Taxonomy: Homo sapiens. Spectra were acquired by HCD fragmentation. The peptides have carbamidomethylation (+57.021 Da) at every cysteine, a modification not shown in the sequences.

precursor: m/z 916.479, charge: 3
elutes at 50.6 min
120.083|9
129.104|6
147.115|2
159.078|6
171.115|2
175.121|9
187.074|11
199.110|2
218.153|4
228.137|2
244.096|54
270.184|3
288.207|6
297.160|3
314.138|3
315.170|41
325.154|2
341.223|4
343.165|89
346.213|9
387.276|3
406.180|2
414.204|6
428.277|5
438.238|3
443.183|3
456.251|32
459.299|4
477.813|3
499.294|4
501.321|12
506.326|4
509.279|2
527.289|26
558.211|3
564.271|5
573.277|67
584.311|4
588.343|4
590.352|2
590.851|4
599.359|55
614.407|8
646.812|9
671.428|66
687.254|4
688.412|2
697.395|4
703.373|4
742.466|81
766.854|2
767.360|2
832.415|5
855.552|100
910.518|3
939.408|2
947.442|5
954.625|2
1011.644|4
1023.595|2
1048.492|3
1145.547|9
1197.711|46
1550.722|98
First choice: [+43.0058]-PAYFNDSQRQATKDAGVIAGLNVLR (90%)
Monoisotopic mass: 2746.4151 Da
Explained intensity: 64%
Bonds covered: 11 of 24
Neutral mass: 2746.415 Da
Residues whose order the peaks leave open: P1-K13, D14-A15
Peak annotations:
120.083	imm(F)
159.078	int. DA-28
171.115	int. GL
175.121	y1
187.074	int. DA
228.137	int. LN
244.096	int. DAG
270.184	int. GVI
288.207	y2
315.170	int. KDA
341.223	int. AGVI
343.165	int. DAGV
387.276	y3
428.277	y8^2
477.813	y9^2
501.321	y4
506.326	y10^2
590.352	y12-18^2
590.851	y12-17^2
599.359	y12^2
614.407	y5
671.428	y6
742.466	y7
855.552	y8
954.625	y9
1011.644	y10
1197.711	y12